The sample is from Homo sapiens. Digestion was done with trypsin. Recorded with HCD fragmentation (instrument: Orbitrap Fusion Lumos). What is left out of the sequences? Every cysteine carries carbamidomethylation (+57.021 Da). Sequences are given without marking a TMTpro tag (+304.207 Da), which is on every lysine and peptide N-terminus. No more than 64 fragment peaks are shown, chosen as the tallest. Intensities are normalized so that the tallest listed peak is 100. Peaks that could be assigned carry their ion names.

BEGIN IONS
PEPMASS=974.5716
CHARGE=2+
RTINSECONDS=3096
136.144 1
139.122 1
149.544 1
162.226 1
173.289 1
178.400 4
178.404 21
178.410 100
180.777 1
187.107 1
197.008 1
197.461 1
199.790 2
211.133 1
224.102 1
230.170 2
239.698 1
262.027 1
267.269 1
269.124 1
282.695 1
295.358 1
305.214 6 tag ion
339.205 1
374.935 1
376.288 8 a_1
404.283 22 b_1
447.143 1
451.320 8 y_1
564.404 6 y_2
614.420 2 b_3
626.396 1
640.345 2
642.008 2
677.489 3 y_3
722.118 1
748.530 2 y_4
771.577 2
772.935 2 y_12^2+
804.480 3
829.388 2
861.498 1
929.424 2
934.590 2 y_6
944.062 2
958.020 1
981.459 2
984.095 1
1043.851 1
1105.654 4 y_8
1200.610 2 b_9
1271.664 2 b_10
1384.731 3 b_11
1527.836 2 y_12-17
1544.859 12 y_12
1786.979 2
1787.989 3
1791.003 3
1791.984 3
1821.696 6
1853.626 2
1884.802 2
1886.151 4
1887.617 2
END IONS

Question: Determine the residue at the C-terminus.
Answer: Lysine, symbol K.

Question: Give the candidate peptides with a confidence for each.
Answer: VPINDGNGEAILK (confidence 99%)

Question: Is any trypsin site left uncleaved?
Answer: There are none.

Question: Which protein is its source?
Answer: Complement C3 (C3, Q2UVX4, Bos taurus), residues 290 to 302.

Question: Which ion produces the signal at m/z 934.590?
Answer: m/z 934.590 corresponds to y_6, i.e. the last 6 residues (GEAILK), charge 1+.